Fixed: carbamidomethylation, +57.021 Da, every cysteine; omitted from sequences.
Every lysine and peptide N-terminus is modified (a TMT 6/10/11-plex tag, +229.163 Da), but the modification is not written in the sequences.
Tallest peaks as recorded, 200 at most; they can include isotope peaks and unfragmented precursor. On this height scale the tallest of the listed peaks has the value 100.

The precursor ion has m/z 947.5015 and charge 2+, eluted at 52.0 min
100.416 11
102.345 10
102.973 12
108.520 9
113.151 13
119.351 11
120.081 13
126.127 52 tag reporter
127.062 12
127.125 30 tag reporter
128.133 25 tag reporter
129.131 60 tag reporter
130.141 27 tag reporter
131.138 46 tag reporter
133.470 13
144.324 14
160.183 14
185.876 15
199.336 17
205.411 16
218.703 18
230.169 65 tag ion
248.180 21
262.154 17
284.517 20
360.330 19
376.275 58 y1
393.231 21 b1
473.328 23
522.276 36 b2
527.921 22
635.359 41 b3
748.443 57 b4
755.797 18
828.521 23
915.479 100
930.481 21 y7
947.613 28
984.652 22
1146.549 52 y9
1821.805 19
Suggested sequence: YELISETGGSHDK, probability 99%
Modified residues: only the fixed ones; Formula: C77[13C]8H134N18[15N]2O28; Precursor error: -0.1 ppm; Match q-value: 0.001

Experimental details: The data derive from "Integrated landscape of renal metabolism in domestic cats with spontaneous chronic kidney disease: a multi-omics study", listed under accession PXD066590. Source species: Felis catus. Conditions of this sample: material: kidney cortex. Cleavage enzyme: trypsin. Source instrument: Orbitrap Fusion Lumos.